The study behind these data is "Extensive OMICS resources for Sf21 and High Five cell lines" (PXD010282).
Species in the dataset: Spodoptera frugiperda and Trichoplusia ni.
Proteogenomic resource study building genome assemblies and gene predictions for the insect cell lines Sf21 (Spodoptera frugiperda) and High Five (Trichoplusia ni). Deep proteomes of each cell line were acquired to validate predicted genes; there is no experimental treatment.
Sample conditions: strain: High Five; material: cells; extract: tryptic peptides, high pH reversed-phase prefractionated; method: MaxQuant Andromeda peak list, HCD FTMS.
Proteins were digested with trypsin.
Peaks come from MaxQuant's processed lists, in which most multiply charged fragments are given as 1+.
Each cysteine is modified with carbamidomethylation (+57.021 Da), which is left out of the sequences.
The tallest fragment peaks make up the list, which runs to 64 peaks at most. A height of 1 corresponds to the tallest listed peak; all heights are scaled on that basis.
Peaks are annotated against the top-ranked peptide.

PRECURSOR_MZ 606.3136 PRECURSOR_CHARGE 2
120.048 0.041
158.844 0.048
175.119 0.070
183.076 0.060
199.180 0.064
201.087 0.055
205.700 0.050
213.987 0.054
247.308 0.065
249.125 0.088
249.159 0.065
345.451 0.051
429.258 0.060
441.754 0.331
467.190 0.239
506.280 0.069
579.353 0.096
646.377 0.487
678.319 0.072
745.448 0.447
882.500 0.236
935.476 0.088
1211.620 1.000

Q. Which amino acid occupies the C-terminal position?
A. Arginine, i.e. R.

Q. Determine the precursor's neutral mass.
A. With 1.00728 as the proton mass, (m/z − 1.00728) × 2 = 1210.613 Da.

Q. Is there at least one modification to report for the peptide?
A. Yep: acetylation on the N-terminus.

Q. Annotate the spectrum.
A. y1 (175.119); b2-H2O (183.076); b2 (201.087); y7++ (441.754); b4 (467.190); y8++ (506.280); y5 (646.377); y6 (745.448); y7 (882.500); p (1211.620)

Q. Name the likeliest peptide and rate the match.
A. [Acetyl]-SAEHVQVMLR
Confidence: very high

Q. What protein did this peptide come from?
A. Zinc transporter ZIP1-like (LOC113499088, A0A7E5W3Q1, Trichoplusia ni), residues 2 to 11.

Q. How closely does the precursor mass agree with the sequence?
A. m/z calculated: 606.3137. Resulting error: -0.2 ppm.

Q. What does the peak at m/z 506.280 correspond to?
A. The peak at m/z 506.280 is the ion y8++, which here means the last 8 residues (EHVQVMLR), charge 2+.

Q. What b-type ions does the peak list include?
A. b2 and b4.